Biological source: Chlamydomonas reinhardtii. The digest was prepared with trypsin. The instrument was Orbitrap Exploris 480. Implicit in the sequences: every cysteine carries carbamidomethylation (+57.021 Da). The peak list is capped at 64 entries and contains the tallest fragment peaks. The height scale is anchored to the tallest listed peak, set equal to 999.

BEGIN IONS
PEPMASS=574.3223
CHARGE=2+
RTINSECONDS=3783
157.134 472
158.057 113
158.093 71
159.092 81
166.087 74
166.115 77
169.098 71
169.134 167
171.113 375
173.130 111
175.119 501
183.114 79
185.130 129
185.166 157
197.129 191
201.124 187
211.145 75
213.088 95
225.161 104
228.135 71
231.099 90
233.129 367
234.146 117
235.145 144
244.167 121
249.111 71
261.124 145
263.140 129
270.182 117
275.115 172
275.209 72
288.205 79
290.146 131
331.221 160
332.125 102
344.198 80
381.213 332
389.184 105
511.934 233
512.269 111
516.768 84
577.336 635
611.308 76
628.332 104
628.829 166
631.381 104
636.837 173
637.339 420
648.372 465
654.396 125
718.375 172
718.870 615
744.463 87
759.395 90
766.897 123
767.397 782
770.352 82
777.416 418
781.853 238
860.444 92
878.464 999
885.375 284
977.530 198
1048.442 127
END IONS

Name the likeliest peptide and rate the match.
GLVTEAPVFSK
Estimated confidence: 99%
Other possibilities: -

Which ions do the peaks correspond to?
171.11 = b2+, 234.15 = y2+, 270.18 = b3+, 344.20 = internal PVF, 381.21 = y3+, 577.34 = y5+, 648.37 = y6+, 777.42 = y7+, 860.44 = y8-H2O+, 878.46 = y8+, 977.53 = y9+

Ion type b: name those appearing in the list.
b2 and b3.

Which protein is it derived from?
Amine oxidase domain-containing protein (CHLRE_13g587500v5, A0A2K3D0T7), residues 178 to 188.

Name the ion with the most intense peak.
Peak m/z 878.464 -> y8+: the last 8 residues (TEAPVFSK), charge 1+.

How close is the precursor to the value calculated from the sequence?
Calc. m/z 574.3215, error +1.4 ppm.